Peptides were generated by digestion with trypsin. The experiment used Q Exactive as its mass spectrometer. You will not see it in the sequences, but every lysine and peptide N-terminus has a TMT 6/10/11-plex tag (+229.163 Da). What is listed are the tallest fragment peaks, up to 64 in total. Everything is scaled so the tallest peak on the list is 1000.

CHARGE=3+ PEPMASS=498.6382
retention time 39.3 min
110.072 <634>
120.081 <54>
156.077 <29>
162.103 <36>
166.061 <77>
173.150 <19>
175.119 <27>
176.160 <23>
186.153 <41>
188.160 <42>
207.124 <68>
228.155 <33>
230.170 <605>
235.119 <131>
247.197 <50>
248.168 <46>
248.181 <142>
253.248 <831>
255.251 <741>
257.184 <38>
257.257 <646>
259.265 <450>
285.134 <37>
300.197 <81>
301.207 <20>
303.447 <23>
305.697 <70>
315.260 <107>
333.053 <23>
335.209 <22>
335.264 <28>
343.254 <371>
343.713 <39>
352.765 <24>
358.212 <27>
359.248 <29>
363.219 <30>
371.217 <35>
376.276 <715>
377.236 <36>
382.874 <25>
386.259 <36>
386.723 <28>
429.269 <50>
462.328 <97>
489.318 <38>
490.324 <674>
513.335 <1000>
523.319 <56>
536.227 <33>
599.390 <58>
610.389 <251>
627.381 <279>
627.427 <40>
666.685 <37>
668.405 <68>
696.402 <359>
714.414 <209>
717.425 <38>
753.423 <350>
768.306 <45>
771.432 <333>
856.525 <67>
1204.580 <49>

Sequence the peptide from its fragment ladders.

The precursor m/z of 498.6382 at charge 3+ translates to a neutral mass of 1492.893 Da.

Stepping through the y ions from the C-terminus, beginning from water plus a proton (19.018):
y1 376.276: +357.258 = K(+229.16)
y2 513.335: +137.059 = H
y3 610.389: +97.054 = P
Delta (MH+ - last y): 883.51 = a gap, left open

In the b series, reading runs from the N-terminus and begins at a proton (1.007):
b1 343.254: +342.247 = L/I with the terminal +229.16
b2 490.324: +147.070 = F
b3 627.381: +137.057 = H
b4 714.414: +87.033 = S
b5 771.432: +57.018 = G

Across the two ladders, b 771.432 to the complement of y 610.389: 113.09 = L/I

matched_peptide = LFHSGLPHK; calculated_mass = 1492.892 Da. The steps do not tell L from I, so the letters chosen there are not shown by the ladders.

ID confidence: 99%
Matched peaks: y1 at 376.276 | y2 at 513.335 | y3 at 610.389 | y3++ at 305.697 | b1 at 343.254 | b2 at 490.324 | b3 at 627.381 | b4 at 714.414 | b5 at 771.432 | y1-NH3 at 359.248 | b4-H2O at 696.402 | b5-H2O at 753.423 | a1 at 315.260 | a2 at 462.328 | a3 at 599.390 | internal PH-CO at 207.124 | internal PH at 235.119 | internal FH at 285.134 | imm(H) at 110.072 | imm(F) at 120.081 | intact tag at 230.170